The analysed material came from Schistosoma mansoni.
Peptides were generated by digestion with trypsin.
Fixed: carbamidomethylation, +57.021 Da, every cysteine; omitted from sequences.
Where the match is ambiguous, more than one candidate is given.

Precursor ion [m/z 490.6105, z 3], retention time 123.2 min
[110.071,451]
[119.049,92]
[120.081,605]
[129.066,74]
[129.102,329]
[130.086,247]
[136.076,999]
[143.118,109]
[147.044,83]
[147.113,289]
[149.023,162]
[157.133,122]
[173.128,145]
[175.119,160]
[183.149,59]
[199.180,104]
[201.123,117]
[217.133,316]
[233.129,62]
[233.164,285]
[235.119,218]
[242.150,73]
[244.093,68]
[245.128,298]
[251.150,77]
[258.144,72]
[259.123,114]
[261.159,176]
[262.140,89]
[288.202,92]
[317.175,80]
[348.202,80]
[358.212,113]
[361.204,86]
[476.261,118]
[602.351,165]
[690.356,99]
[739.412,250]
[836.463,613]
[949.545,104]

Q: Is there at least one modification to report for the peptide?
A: No reportable modification.

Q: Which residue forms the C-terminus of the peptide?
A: Lysine, symbol K.

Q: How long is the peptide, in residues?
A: A total of 12 residues.

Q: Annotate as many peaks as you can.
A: 147.113 = y1 | 262.140 = y2 | 361.204 = y3 | 602.351 = y5 | 739.412 = y6 | 836.463 = y7 | 949.545 = y8 | 129.102 = y1-H2O | 130.086 = y1-NH3 | 233.129 = a2 | 217.133 = PF-CO internal | 233.164 = FI-CO internal | 235.119 = PH internal | 242.150 = LQ internal | 245.128 = PF internal | 251.150 = HL internal | 261.159 = FI internal | 348.202 = LPH internal | 358.212 = PFI internal | 476.261 = PHLQ internal | 690.356 = PHLQVD internal | 110.071 = imm(H) | 120.081 = imm(F) | 136.076 = imm(Y)

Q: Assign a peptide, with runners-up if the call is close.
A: YPFILPHLQVDK
Match confidence: 99%